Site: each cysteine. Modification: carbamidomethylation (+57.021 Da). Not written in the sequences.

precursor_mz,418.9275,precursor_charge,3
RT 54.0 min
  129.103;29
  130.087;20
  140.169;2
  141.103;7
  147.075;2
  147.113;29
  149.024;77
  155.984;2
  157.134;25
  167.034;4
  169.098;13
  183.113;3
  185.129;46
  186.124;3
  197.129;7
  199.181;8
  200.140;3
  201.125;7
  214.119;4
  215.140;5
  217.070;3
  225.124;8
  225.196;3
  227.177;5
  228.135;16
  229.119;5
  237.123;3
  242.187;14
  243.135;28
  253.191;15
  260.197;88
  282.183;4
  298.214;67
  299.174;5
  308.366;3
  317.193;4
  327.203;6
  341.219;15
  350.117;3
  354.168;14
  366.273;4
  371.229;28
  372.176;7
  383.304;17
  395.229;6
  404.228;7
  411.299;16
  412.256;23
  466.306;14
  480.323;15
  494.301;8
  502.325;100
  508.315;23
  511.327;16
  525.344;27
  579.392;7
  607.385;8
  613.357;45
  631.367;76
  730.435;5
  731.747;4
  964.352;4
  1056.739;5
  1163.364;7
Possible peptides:
#1 IALLNVELELK [99%]
Calculated monoisotopic mass: 1253.7595 Da
Precursor error: +0.9 ppm
Matched intensity: 76%
Cleavages seen: 8 of 10
Residues whose order the peaks leave open: I1-A2, L8-E9
Ions assigned: [(129.103, "y_1-H2O"), (130.087, "y_1-NH3"), (147.113, "y_1"), (157.134, "a_2"), (185.129, "b_2"), (186.124, "int(NV-CO)"), (199.181, "int(LL-CO)"), (200.140, "int(LN-CO)"), (201.125, "int(VE-CO)"), (214.119, "int(NV)"), (215.140, "int(EL-CO)"), (225.124, "int(EL-H2O)"), (227.177, "int(LL)"), (228.135, "int(LN)"), (229.119, "int(VE)"), (242.187, "y_2-H2O"), (243.135, "int(EL)"), (260.197, "y_2"), (298.214, "b_3"), (327.203, "int(LNV)"), (341.219, "int(LLN)"), (354.168, "int(ELE-H2O)"), (371.229, "y_3-H2O"), (372.176, "int(ELE)"), (383.304, "a_4"), (411.299, "b_4"), (412.256, "int(ALLN)"), (502.325, "y_4"), (508.315, "b_5-NH3"), (525.344, "b_5"), (607.385, "b_6-NH3"), (613.357, "y_5-H2O"), (631.367, "y_5"), (730.435, "y_6")]

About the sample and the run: Organism: Homo sapiens. The digestion used trypsin. Fragmentation technique: HCD.